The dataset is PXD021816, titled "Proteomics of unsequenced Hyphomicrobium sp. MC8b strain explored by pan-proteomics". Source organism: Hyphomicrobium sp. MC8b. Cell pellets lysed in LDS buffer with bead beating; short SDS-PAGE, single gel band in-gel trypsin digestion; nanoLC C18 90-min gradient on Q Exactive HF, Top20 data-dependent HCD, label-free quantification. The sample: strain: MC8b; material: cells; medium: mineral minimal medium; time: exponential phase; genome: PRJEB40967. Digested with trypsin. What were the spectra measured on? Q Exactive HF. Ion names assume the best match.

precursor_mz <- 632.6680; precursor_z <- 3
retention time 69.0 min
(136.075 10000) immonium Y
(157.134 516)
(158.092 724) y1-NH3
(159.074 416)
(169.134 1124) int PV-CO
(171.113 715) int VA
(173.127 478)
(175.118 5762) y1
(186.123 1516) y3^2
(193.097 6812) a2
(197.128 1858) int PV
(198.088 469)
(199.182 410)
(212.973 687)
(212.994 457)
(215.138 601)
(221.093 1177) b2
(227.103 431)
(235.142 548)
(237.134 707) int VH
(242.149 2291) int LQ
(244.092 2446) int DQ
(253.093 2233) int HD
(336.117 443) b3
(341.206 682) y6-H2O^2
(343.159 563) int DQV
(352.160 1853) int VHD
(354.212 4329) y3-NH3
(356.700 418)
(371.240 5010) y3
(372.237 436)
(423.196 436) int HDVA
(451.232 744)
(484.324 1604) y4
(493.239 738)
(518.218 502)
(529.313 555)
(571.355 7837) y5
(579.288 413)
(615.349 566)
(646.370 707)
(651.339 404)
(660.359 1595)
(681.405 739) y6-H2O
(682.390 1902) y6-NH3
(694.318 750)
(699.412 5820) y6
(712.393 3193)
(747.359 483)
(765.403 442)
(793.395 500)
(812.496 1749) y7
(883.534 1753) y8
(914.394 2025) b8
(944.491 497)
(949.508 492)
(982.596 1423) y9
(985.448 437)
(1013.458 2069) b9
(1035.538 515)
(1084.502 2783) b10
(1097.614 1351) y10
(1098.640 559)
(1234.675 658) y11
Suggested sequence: GYDQVVHDVALQSLPVR (prob. 0.50); or GYDQVVHDVAIQSLPVR (prob. 0.50)
I/L variants: identical fragment masses.
Precursor neutral mass: 1894.982 Da